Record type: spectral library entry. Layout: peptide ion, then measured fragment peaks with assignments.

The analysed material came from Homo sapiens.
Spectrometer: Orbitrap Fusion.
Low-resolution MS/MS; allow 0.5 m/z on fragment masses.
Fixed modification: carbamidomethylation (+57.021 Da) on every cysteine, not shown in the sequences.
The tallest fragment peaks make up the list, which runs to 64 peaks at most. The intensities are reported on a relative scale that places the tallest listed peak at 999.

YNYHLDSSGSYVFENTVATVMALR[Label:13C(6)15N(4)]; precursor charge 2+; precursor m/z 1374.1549
185.1=514 y_1
228.1=239
251.1=229
273.1=203
278.1=435 b_2
301.1=323
366.1=223
500.2=356 y_4
529.2=197
533.2=253
550.2=773 a_4
551.1=225
578.2=962 b_4
579.2=376 b_4 M+1
599.3=197 y_5
663.3=469 a_5
681.3=222 y_12²⁺
691.4=824 b_5
692.2=252 b_5 M+1
700.3=278 y_6
771.4=563 y_7
772.4=297 y_7 M+1
797.3=199
806.3=693 b_6
807.3=228 b_6 M+1
828.4=209
870.5=247 y_8
893.3=294 b_7
910.4=281
971.5=241 y_9
1009.5=524 a_9
1085.6=675 y_10
1086.6=299 y_10 M+1
1106.3=201 b_10-H2O
1107.4=280 b_10-NH3
1154.3=743 y_21²⁺
1155.0=550
1156.5=564
1214.5=397 y_11
1215.6=224 y_11 M+1
1235.9=255 y_22²⁺
1270.5=207 b_11-NH3
1288.5=208
1361.6=999 y_12
1362.6=855 y_12 M+1
1363.7=294
1365.9=784
1366.6=259
1386.6=334 b_12
1387.6=244 b_12 M+1
1460.7=433 y_13
1461.7=382 y_13 M+1
1623.8=239 y_14
1624.8=403
1710.7=208 y_15
1711.7=223 y_15 M+1
1767.8=402 y_16
1768.7=400 y_16 M+1
1769.7=209
1854.7=283 y_17
1855.7=290 y_17 M+1
1941.8=385 y_18
1942.8=422 y_18 M+1
1943.7=197
Reliability: almost certain

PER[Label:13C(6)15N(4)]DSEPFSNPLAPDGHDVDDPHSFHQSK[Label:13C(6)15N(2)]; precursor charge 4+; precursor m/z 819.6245
183.1=223
211.1=237
217.1=142
235.1=269
282.1=183
370.2=147 y_3
411.3=668 b_7²⁺
431.0=158
439.9=335 y_7²⁺
470.6=179
479.3=333
484.8=137 b_8²⁺
488.4=999 y_8²⁺
507.3=210 y_4
522.2=178
528.4=167 b_9²⁺
567.5=139
576.2=148
576.9=217
585.4=318 b_10²⁺
606.2=142
621.2=146
633.9=308 b_11²⁺
639.2=165
654.3=211 y_5
676.5=136
706.4=146 b_6-H2O
724.3=689 b_6
725.3=336 b_6 M+1
741.4=357 y_6
742.4=142 y_6 M+1
807.5=321 y_14²⁺
851.3=572 b_16-H2O²⁺ or y_23³⁺
852.3=320
904.6=248 y_16-H2O²⁺
913.6=928 y_16²⁺
914.4=377
922.3=255
923.3=146
940.4=241
949.1=430 y_17²⁺
950.0=224
968.4=229 b_8
975.5=944 y_8
976.5=427 y_8 M+1
977.4=179
1005.7=157 y_18²⁺
1037.3=224 b_9-H2O
1038.3=139 b_9-H2O M+1
1054.6=311
1055.4=226
1056.3=137
1090.5=151 y_9
1132.4=225
1133.4=187
1141.5=161 a_10
1142.5=181
1151.2=280 b_21²⁺
1152.5=185
1169.5=684 b_10
1170.4=527 b_10 M+1
1171.4=211
1450.5=207 b_13
1451.5=172 b_13 M+1
Reliability: almost certain

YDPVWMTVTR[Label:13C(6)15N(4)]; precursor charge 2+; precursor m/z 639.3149
120.1=97
130.1=26
136.1=278
137.0=68
155.1=36
159.0=106 Imm-W
169.1=564
170.1=78
173.1=27
175.1=27
183.1=29
185.1=115 y_1
187.1=35
197.1=239
198.0=27
199.0=30
201.1=45
207.1=54
213.1=41
215.1=40
217.1=65
229.1=38
233.1=127
245.1=44
251.0=98 a_2
252.0=35
261.1=26 b_2-H2O
268.2=51 y_2-H2O
279.0=82 b_2
286.1=68 y_2
300.1=26
312.1=46
314.1=23
318.2=25
376.1=46 b_3
383.2=84
384.3=38
385.2=51 y_3
393.5=46
402.1=26
419.1=35
442.2=25
486.2=171 y_4
487.2=29 y_4 M+1
500.1=83 y_8²⁺
500.8=39
616.3=27
617.3=311 y_5
618.3=72 y_5 M+1
785.4=45 y_6-H2O
786.3=26
802.4=71
803.4=999 y_6
804.4=345 y_6 M+1
805.4=27
902.4=233 y_7
903.4=87 y_7 M+1
928.4=25
998.5=30
999.5=336 y_8
1000.5=166 y_8 M+1
1029.5=46
1030.5=29
1114.5=30 y_9
Reliability: almost certain

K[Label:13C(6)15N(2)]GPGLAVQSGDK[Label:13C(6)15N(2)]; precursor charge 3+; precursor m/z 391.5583
110.0=96
117.1=62
120.1=82
127.0=62
136.1=172
137.1=999 y_1-H2O
143.1=132
145.0=69
149.0=949
150.0=58
155.1=575 y_1
166.9=101
171.1=83
172.1=84
181.1=65
185.1=64
199.0=75
212.1=134
217.1=54
228.1=65
234.1=186
240.1=55
252.1=97 y_2-H2O
262.8=125
268.1=216
269.1=60
270.1=228 y_2
283.1=91
297.2=322
298.2=72
301.2=140
311.1=55
325.1=218
326.2=66
327.2=275 y_3
330.2=59 b_4-H2O
339.1=245
340.1=55
348.2=170 b_4
351.2=59
368.2=182
370.1=132
388.2=112
396.2=266 y_4-H2O
397.2=53
414.2=567 y_4
415.2=123 y_4 M+1
433.3=118
443.3=74
461.3=398 b_5
462.2=74 b_5 M+1
504.3=210
505.3=64
506.2=60
507.2=101
514.3=162 b_6-H2O
524.3=192 y_5-H2O
525.2=537 y_5-NH3
526.2=129 y_5-NH3 M+1
532.3=567 b_6
533.3=143 b_6 M+1
542.2=151 y_5
631.3=118 b_7
641.3=80 y_6
Reliability: almost certain

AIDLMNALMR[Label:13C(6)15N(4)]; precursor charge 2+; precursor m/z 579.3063
120.1=33
157.1=999 a_2
158.1=107
167.0=25
169.0=20
183.1=21
184.2=23
185.1=427 y_1 or b_2
186.0=49
201.1=122
202.1=19
217.1=31
228.1=20
229.1=112
245.1=23
246.1=24
253.2=16
298.1=51 y_2-H2O
299.1=39
300.1=387 b_3
301.1=85
316.1=71 y_2
317.1=50
338.1=21
342.2=22
360.1=26
385.2=48 a_4
386.3=22
411.2=36 y_3-H2O
413.2=29 b_4
414.1=16
429.2=70 y_3
430.2=46
431.2=24
474.3=18
482.2=20 y_4-H2O
499.4=18
500.3=100 y_4
501.2=24 y_4 M+1
528.2=18
545.2=51
546.2=19
596.3=20
597.3=37 y_5-NH3
613.5=48
614.3=342 y_5
615.3=86 y_5 M+1
658.2=21 b_6
668.4=25
727.4=21
728.3=24 y_6-NH3
744.4=35
745.4=489 y_6
746.3=164 y_6 M+1
756.3=17
857.5=26
858.4=332 y_7
859.4=124 y_7 M+1
955.5=41
956.4=42
972.4=69
973.4=966 y_8
974.4=533 y_8 M+1
975.5=34
Reliability: almost certain